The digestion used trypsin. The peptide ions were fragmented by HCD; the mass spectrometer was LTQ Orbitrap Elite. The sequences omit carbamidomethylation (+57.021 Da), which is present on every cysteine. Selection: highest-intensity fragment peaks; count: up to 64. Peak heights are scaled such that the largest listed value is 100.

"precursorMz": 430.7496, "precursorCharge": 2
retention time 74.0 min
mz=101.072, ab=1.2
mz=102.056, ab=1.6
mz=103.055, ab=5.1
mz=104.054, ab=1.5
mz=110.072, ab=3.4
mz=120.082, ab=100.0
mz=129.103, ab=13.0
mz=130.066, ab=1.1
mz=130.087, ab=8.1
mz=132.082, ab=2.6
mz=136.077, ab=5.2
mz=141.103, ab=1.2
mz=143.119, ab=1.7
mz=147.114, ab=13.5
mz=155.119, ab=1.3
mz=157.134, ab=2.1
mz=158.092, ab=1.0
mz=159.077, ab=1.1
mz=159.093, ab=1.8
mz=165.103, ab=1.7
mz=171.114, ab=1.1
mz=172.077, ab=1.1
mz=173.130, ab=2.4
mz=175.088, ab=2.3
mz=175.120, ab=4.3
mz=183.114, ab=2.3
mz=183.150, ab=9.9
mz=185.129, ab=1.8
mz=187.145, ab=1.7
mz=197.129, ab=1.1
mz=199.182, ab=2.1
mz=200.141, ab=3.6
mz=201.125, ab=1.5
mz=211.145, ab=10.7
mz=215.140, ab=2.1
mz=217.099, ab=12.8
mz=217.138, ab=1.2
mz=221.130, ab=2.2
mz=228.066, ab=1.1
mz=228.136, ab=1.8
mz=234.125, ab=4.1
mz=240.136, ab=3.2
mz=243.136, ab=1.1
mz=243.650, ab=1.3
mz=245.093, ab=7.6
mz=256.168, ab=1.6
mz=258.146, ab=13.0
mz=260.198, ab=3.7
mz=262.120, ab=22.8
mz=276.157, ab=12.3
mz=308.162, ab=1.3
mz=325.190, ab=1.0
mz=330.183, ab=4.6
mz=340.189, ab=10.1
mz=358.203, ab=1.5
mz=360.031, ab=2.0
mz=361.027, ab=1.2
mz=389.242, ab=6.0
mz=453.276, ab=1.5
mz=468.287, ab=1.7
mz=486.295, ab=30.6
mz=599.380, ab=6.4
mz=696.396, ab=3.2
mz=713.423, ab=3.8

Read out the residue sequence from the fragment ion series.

With a charge of 2+, the precursor at m/z 430.7496 amounts to 859.485 Da as a neutral molecule.

In the y series, reading runs from the C-terminus and begins at water plus a proton (19.018):
y1 147.114: +128.096 = K
y2 276.157: +129.043 = E
y3 389.242: +113.085 = L/I
y4 486.295: +97.053 = P
y5 599.380: +113.085 = L/I
y6 713.423: +114.043 = N
What is left from the last y ion to MH+: 147.07 = F

The matched sequence, FNIPLEK, has a theoretical mass of 859.480 Da. The mass differences alone cannot distinguish L from I.

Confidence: 0.99
Explained peaks: 147.114 [y(1)], 276.157 [y(2)], 389.242 [y(3)], 486.295 [y(4)], 243.650 [y(4)++], 599.380 [y(5)], 713.423 [y(6)], 262.120 [b(2)], 129.103 [y(1)-H2O], 130.087 [y(1)-NH3], 258.146 [y(2)-H2O], 468.287 [y(4)-H2O], 696.396 [y(6)-NH3], 245.093 [b(2)-NH3], 234.125 [a(2)], 183.150 [internal-IP-CO], 200.141 [internal-NI-CO], 211.145 [internal-IP], 215.140 [internal-LE-CO], 228.136 [internal-NI], 243.136 [internal-LE], 325.190 [internal-NIP], 340.189 [internal-PLE], 453.276 [internal-IPLE], 102.056 [Imm-E], 120.082 [Imm-F]